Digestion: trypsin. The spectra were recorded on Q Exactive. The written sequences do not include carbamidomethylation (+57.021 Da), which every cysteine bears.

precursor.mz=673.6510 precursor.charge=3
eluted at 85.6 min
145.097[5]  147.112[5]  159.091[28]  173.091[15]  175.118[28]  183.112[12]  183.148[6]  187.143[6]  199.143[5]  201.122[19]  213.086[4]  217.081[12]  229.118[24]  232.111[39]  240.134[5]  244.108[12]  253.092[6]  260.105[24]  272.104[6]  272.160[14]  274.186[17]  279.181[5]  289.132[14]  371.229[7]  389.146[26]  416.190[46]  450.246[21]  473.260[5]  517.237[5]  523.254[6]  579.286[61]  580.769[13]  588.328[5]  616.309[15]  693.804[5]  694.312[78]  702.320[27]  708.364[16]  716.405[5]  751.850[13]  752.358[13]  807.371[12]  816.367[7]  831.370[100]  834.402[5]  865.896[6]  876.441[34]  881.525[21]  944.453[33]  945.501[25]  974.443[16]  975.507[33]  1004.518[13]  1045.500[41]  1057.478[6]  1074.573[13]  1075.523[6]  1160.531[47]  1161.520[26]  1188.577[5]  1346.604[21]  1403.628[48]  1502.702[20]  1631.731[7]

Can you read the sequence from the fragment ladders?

The precursor m/z of 673.6510 at charge 3+ translates to a neutral mass of 2017.931 Da.

Starting from water plus a proton (19.018), the y series reads from the C-terminus:
y1 175.118: +156.100 = R
y3 450.246: +275.128 = maybe F + Q, or K + M(+15.99); order not shown
y4 579.286: +129.040 = E
y5 694.312: +115.026 = D
y6 831.370: +137.058 = H
y7 944.453: +113.083 = L/I
y8 1045.500: +101.047 = T
y9 1160.531: +115.031 = D
y10 1346.604: +186.073 = W
y11 1403.628: +57.024 = G
y12 1502.702: +99.074 = V
y13 1631.731: +129.029 = E
The whole peptide (MH+) lies 387.21 above the last y ion, matching an unassigned stretch

For the b series, read from the N-terminus and start from a proton (1.007):
b2 289.132: +288.125 = maybe C(+57.02) + K; order not shown
b4 517.237: +228.105 = maybe D + L/I, or E + V, or M + P, or N + N; order not shown
b5 616.309: +99.072 = V
b? 974.443: +358.134 = an unassigned stretch
b? 1188.577: +214.134 = maybe L/I + T; order not shown

Given the precursor mass, the b ion at 289.132 and the y ion at 1631.731 break bonds that are 99.08 apart: V

The steps fix {288.125}VEVGWDTLHDE{275.128}R, where a mass stands for residues that they leave open. Leu and Ile weigh the same, so both are written L.

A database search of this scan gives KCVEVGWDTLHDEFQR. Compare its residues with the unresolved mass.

288.125 = KC(+57.02) (calculated 288.126)
275.128 = FQ (calculated 275.127)
Peptide mass: 2017.932 Da (calculated).

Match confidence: 0.99
Assigned peaks: 831.370 y6, 694.312 y5, 579.286 y4, 1403.628 y11, 1160.531 y9, 416.190 y6(2+), 1045.500 y8, 232.111 internal-CV-28, 944.453 y7, 159.091 imm W, 175.118 y1, 702.320 y11(2+), 389.146 internal-CVE, 229.118 internal-VE, 260.105 internal-CV, 450.246 y3, 1346.604 y10, 1502.702 y12, 201.122 internal-VE-28, 974.443 b8, 616.309 b5, 289.132 b2, 752.358 y12(2+) 13C, 580.769 y9(2+), 751.850 y12(2+), 807.371 y13-18(2+), 244.108 internal-GW, 217.081 internal-DT, 1631.731 y13, 816.367 y13(2+), 523.254 y8(2+), 1057.478 b9-18, 272.104 b2-17, 253.092 internal-HD, 693.804 y11-17(2+), 1188.577 b10, 517.237 b4